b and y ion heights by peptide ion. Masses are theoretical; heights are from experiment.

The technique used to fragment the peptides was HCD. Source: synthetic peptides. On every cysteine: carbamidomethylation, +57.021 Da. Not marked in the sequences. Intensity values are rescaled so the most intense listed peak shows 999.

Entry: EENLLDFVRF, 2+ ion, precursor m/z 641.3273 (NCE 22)
pic 166.086 intensité 50 y1, pic 259.092 intensité 210 b2, pic 322.187 intensité 440 y2, pic 373.135 intensité 270 b3, pic 421.256 intensité 180 y3,
pic 455.263 intensité 20 y7^2, pic 486.219 intensité 270 b4, pic 512.285 intensité 60 y8^2, pic 558.788 intensité 140 b9^2, pic 568.324 intensité 340 y4,
pic 576.806 intensité 20 y9^2, pic 599.304 intensité 120 b5, pic 683.351 intensité 999 y5, pic 714.330 intensité 30 b6, pic 796.435 intensité 739 y6,
pic 861.399 intensité 10 b7, pic 909.519 intensité 110 y7, pic 960.467 intensité 20 b8, pic 1023.562 intensité 170 y8

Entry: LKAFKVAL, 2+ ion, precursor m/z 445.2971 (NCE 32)
pic 132.102 intensité 430 y1, pic 203.139 intensité 420 y2, pic 242.186 intensité 420 b2, pic 294.697 intensité 20 b5^2, pic 302.207 intensité 50 y3,
pic 313.223 intensité 170 b3, pic 344.231 intensité 30 b6^2, pic 379.750 intensité 60 b7^2, pic 388.755 intensité 959 y7^2, pic 430.302 intensité 440 y4,
pic 460.292 intensité 60 b4, pic 577.371 intensité 360 y5, pic 588.387 intensité 90 b5, pic 648.408 intensité 999 y6, pic 687.455 intensité 80 b6,
pic 758.492 intensité 100 b7, pic 776.503 intensité 310 y7

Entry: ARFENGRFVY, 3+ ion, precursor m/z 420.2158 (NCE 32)
pic 182.081 intensité 380 y1, pic 228.146 intensité 90 b2, pic 281.150 intensité 10 y2, pic 375.214 intensité 40 b3, pic 416.215 intensité 999 b7^2,
pic 489.749 intensité 300 b8^2, pic 504.257 intensité 100 b4, pic 539.283 intensité 90 b9^2, pic 584.319 intensité 10 y4, pic 618.299 intensité 30 b5,
pic 641.341 intensité 70 y5, pic 675.321 intensité 40 b6, pic 755.383 intensité 30 y6, pic 978.490 intensité 10 b8

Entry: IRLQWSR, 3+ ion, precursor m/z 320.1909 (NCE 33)
pic 175.119 intensité 746 y1, pic 262.151 intensité 999 y2, pic 270.192 intensité 676 b2, pic 383.277 intensité 113 b3, pic 423.241 intensité 338 y6^2,
pic 448.230 intensité 549 y3, pic 511.335 intensité 127 b4, pic 576.289 intensité 70 y4, pic 689.373 intensité 84 y5

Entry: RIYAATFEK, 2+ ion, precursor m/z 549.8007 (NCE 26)
pic 147.113 intensité 649 y1, pic 270.192 intensité 20 b2, pic 276.155 intensité 370 y2, pic 338.692 intensité 40 b6^2, pic 412.227 intensité 10 b7^2,
pic 423.224 intensité 180 y3, pic 433.256 intensité 30 b3, pic 476.748 intensité 20 b8^2, pic 504.293 intensité 80 b4, pic 524.271 intensité 100 y4,
pic 575.330 intensité 250 b5, pic 595.309 intensité 40 y5, pic 666.346 intensité 30 y6, pic 676.378 intensité 589 b6, pic 823.446 intensité 719 b7,
pic 829.409 intensité 50 y7, pic 942.493 intensité 60 y8, pic 952.489 intensité 999 b8

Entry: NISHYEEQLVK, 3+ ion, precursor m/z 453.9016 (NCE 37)
pic 147.113 intensité 999 y1, pic 228.134 intensité 123 b2, pic 246.181 intensité 471 y2, pic 359.265 intensité 270 y3, pic 487.324 intensité 135 y4,
pic 523.269 intensité 135 y8^2, pic 566.785 intensité 123 y9^2, pic 616.366 intensité 157 y5, pic 744.331 intensité 22 b6, pic 745.409 intensité 146 y6,
pic 908.472 intensité 348 y7

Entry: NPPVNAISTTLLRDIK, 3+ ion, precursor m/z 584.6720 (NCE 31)
pic 147.113 intensité 160 y1, pic 212.103 intensité 110 b2, pic 260.197 intensité 589 y2, pic 309.156 intensité 30 b3, pic 375.224 intensité 20 y3,
pic 408.224 intensité 20 b4, pic 480.298 intensité 20 y8^2, pic 523.814 intensité 60 y9^2, pic 531.325 intensité 50 y4, pic 580.356 intensité 70 y10^2,
pic 593.304 intensité 30 b6, pic 615.874 intensité 90 y11^2, pic 644.409 intensité 100 y5, pic 672.896 intensité 340 y12^2, pic 722.430 intensité 230 y13^2,
pic 746.910 intensité 30 b14^2, pic 757.493 intensité 90 y6, pic 770.956 intensité 999 y14^2, pic 819.483 intensité 60 y15^2, pic 858.541 intensité 90 y7,
pic 959.588 intensité 90 y8, pic 1046.620 intensité 330 y9, pic 1159.704 intensité 80 y10, pic 1230.742 intensité 30 y11, pic 1344.785 intensité 50 y12

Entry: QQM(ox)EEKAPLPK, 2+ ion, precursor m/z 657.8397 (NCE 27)
pic 147.113 intensité 70 y1, pic 244.166 intensité 999 y2, pic 257.124 intensité 130 b2, pic 454.302 intensité 170 y4, pic 525.340 intensité 130 y5,
pic 529.781 intensité 70 y9^2, pic 536.261 intensité 30 b9^2, pic 584.787 intensité 90 b10^2, pic 593.810 intensité 100 y10^2, pic 653.434 intensité 70 y6,
pic 782.477 intensité 100 y7, pic 861.377 intensité 30 b7, pic 911.520 intensité 70 y8, pic 1058.555 intensité 170 y9, pic 1071.514 intensité 230 b9

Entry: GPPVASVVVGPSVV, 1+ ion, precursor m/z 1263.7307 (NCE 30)
pic 155.081 intensité 70 b2, pic 217.155 intensité 20 y2, pic 252.134 intensité 150 b3, pic 351.203 intensité 390 b4, pic 401.239 intensité 170 y4,
pic 422.240 intensité 839 b5, pic 458.261 intensité 250 y5, pic 509.272 intensité 200 b6, pic 557.329 intensité 170 y6, pic 608.340 intensité 649 b7,
pic 656.398 intensité 150 y7, pic 707.409 intensité 999 b8, pic 755.466 intensité 30 y8, pic 806.477 intensité 649 b9, pic 863.499 intensité 250 b10,
pic 960.551 intensité 30 b11, pic 1047.583 intensité 30 b12, pic 1146.652 intensité 70 b13

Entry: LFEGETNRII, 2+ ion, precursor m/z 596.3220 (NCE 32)
pic 132.102 intensité 60 y1, pic 245.186 intensité 30 y2, pic 261.160 intensité 260 b2, pic 390.202 intensité 30 b3, pic 401.287 intensité 20 y3,
pic 447.224 intensité 70 b4, pic 474.233 intensité 20 b8^2, pic 515.330 intensité 60 y4, pic 616.378 intensité 220 y5, pic 745.420 intensité 90 y6,
pic 802.442 intensité 689 y7, pic 931.484 intensité 999 y8, pic 947.458 intensité 60 b8, pic 1060.542 intensité 20 b9, pic 1078.553 intensité 200 y9